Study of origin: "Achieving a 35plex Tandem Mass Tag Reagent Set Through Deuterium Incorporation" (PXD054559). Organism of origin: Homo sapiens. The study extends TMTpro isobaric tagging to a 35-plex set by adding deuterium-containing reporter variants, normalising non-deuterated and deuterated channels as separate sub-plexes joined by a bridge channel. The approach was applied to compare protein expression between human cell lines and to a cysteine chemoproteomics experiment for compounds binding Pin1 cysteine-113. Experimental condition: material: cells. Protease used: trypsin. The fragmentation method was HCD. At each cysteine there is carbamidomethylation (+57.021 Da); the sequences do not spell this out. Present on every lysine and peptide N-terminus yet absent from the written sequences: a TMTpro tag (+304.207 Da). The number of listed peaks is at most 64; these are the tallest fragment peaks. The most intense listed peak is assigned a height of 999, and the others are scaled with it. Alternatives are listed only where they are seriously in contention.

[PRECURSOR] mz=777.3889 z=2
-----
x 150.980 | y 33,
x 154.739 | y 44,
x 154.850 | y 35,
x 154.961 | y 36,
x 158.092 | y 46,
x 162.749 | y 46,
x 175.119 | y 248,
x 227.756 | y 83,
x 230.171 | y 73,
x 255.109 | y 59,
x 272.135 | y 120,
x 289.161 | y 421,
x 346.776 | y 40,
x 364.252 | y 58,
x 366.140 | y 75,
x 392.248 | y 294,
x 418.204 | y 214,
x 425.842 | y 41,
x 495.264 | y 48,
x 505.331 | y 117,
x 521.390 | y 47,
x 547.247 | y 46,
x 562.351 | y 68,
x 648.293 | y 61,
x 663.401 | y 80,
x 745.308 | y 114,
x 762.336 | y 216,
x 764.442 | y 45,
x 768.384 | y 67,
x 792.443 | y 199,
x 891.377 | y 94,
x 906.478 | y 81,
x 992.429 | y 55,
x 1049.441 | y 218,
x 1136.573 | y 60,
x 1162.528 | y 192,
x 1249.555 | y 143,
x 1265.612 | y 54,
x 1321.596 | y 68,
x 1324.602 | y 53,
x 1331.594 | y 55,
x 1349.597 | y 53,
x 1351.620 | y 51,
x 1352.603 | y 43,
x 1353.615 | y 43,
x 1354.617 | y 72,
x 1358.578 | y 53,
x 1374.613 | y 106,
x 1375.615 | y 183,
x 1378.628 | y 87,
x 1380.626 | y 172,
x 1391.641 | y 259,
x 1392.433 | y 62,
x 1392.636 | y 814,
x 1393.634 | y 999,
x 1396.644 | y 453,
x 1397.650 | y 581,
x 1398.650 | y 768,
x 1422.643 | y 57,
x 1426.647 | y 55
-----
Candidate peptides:
1. SIGTENTEENR, 99%
PTMs: only the fixed ones | Elemental formula: C56[13C]7H105N17[15N]2O26 | Calculated mass: 1552.7654 Da | Bonds covered: 10 of 10 | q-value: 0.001 | Protein match: Fructose-bisphosphate aldolase A (ALDOA, P04075) | Residues: 46-56 | Taxon: Homo sapiens | Residues whose order the peaks leave open: none
Assignments:
mz,ion
289.161,y2
392.248,b1
175.119,y1
1049.441,y9
762.336,y6
418.204,y3
792.443,b5
1162.528,y10
272.135,y2-NH3
505.331,b2
745.308,y6-NH3
891.377,y7
906.478,b6
663.401,b4
562.351,b3
768.384,precursor-H2O^2
648.293,y5
1136.573,b8
364.252,a1
992.429,y8
1265.612,b9
547.247,y4
158.092,y1-NH3
764.442,a5